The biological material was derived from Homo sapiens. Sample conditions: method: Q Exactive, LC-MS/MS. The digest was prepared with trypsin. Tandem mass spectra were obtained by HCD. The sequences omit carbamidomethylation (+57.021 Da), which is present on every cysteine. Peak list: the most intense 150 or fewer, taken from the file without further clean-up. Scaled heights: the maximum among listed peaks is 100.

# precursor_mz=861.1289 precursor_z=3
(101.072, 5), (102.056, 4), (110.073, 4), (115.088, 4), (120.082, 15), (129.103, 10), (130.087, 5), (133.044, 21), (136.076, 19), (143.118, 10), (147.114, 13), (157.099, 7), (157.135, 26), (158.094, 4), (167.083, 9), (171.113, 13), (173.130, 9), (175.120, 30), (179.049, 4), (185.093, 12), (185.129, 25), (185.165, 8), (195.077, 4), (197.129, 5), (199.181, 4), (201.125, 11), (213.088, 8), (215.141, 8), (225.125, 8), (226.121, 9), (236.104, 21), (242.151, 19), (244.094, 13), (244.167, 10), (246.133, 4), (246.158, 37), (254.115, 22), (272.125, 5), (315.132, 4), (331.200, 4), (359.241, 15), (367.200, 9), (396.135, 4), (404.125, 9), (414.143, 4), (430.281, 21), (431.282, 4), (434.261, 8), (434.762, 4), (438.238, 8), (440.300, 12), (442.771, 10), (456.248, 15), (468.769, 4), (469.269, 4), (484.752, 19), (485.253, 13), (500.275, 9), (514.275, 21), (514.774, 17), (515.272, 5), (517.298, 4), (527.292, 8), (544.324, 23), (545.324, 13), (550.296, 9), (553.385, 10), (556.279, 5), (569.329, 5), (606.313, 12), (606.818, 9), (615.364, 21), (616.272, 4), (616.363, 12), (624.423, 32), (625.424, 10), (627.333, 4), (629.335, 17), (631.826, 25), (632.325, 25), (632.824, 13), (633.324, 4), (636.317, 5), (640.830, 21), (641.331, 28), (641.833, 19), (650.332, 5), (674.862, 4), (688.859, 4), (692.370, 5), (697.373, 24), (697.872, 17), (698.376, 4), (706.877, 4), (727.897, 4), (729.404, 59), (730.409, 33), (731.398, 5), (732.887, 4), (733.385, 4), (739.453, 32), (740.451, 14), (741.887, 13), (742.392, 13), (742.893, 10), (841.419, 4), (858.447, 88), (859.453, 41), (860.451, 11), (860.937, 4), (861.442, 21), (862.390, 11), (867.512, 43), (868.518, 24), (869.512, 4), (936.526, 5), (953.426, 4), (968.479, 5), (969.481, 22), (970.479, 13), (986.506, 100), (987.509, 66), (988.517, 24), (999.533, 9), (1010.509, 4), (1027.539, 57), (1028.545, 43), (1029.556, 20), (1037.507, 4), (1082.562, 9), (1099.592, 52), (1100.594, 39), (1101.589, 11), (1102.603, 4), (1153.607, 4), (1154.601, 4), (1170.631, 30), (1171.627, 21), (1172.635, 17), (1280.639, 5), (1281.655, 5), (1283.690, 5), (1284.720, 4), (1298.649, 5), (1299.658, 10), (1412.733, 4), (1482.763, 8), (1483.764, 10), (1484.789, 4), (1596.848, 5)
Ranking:
1) AVLRIADQCPSSLAIQENANALAR 99%
Precursor error: +8.0 ppm
Intensity explained: 78%
Bonds covered: 20 of 23
Source protein: Fructose-bisphosphate aldolase B (ALDOB, P05062)
Protein positions: 150-173
Observed mass: 2580.365 Da
Residues the ladder does not order: A1-V2, L3-R4, P10-S11
Marked peaks: 101.072 Q immonium; 102.056 E immonium; 133.044 C(cam) immonium; 143.118 a(2); 157.099 internal PS-CO; 157.135 internal IA-CO; 158.094 y(1)-NH3; 167.083 internal PS-H2O; 171.113 b(2); 173.130 internal SL-CO; 175.120 y(1); 185.093 internal PS; 185.129 internal IA; 201.125 internal SL; 242.151 internal IQ; 244.094 internal DQ; 246.158 y(2); 254.115 internal PSS-H2O; 272.125 internal PSS; 315.132 internal ADQ; 359.241 y(3); 404.125 internal DQC; 430.281 y(4); 431.282 y(4) isotope; 434.261 b(8)^2+; 434.762 b(8)^2+ isotope; 440.300 b(4); 456.248 internal PSSLA; 484.752 y(9)-H2O^2+; 485.253 y(9)-H2O^2+ isotope; 514.275 b(9)^2+; 514.774 b(9)^2+ isotope; 515.272 b(9)^2+ 2nd isotope; 527.292 y(5)-NH3; 544.324 y(5); 545.324 y(5) isotope; 550.296 y(10)^2+; 553.385 b(5); 569.329 internal PSSLAI; 606.313 b(11)^2+; 606.818 b(11)^2+ isotope; 615.364 y(6); 616.363 y(6) isotope; 624.423 b(6); 625.424 b(6) isotope; 640.830 b(12)-H2O^2+; 641.331 b(12)-NH3^2+; 641.833 b(12)-NH3^2+ isotope; 697.373 b(13)-H2O^2+; 697.872 b(13)-H2O^2+ isotope; 698.376 b(13)-H2O^2+ 2nd isotope; 729.404 y(7); 730.409 y(7) isotope; 732.887 b(14)-H2O^2+; 733.385 b(14)-NH3^2+; 739.453 b(7); 740.451 b(7) isotope; 741.887 b(14)^2+; 742.392 b(14)^2+ isotope; 742.893 b(14)^2+ 2nd isotope; 841.419 y(8)-NH3; 858.447 y(8); 859.453 y(8) isotope; 860.451 y(8) 2nd isotope; 867.512 b(8); 868.518 b(8) isotope; 969.481 y(9)-NH3; 970.479 y(9)-NH3 isotope; 986.506 y(9); 987.509 y(9) isotope; 988.517 y(9) 2nd isotope; 1010.509 b(9)-NH3; 1027.539 b(9); 1028.545 b(9) isotope; 1029.556 b(9) 2nd isotope; 1082.562 y(10)-NH3; 1099.592 y(10); 1100.594 y(10) isotope; 1101.589 y(10) 2nd isotope; 1153.607 y(11)-NH3; 1154.601 y(11)-NH3 isotope; 1170.631 y(11); 1171.627 y(11) isotope; 1172.635 y(11) 2nd isotope; 1280.639 b(12)-H2O; 1298.649 b(12); 1482.763 b(14); 1483.764 b(14) isotope